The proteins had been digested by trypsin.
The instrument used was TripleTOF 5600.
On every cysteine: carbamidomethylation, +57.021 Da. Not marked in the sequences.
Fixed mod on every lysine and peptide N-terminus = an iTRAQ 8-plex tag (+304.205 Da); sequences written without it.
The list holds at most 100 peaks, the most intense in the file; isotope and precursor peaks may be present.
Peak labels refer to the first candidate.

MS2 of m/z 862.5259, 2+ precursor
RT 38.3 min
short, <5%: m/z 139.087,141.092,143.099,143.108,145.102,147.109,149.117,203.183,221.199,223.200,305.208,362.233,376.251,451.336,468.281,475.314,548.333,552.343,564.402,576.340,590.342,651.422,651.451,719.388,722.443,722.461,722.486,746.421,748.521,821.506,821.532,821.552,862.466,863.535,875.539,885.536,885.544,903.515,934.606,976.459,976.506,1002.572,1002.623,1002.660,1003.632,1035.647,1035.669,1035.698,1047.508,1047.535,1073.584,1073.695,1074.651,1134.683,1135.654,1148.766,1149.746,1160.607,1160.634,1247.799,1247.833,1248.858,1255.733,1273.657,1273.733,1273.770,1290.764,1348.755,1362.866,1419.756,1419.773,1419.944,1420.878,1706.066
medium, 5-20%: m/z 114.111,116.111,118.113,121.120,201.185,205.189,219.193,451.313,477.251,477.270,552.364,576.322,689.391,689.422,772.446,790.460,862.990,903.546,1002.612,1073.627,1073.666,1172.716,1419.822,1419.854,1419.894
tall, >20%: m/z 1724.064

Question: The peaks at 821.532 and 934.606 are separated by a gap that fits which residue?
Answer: Between the peaks lies a gap of 113.074, matching leucine or isoleucine (L/I), for which the residue mass is 113.084.

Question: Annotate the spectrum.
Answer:
y1 +K	451.313
y2 +T	552.364
y3 +V	651.422
y4 +A	722.461
y5 +V	821.532
y6 +I	934.606
y7 +T	1035.669
y8 +L	1148.766
y9 +V	1247.833
y10 +D	1362.866
b1 +G	362.233
b2 +D	477.270
b3 +V	576.322
b4 +L	689.422
b5 +T	790.460
b6 +I	903.546
b7 +V	1002.612
b8 +A	1073.666
b9 +V	1172.716
b10 +T	1273.770
b5-H2O	772.446
b6-H2O	885.536
b10-H2O	1255.733
a3	548.333
prec	1724.064
reporter ion	114.111
reporter ion	116.111
reporter ion	118.113
reporter ion	121.120

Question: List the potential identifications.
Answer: GDVLTIVAVTK
Match confidence: good
Not ruled out: nothing close

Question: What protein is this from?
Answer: Tyrosine-protein kinase (CSK, A0ABI8A1D8), residues 33 to 43.

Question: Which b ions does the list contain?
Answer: b1, b2, b3, b4, b5, b6, b7, b8, b9 and b10.

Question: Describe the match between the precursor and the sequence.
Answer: Using the theoretical m/z of 862.5425, one obtains an error of -19.3 ppm.

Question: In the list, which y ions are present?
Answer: y1, y2, y3, y4, y5, y6, y7, y8, y9 and y10.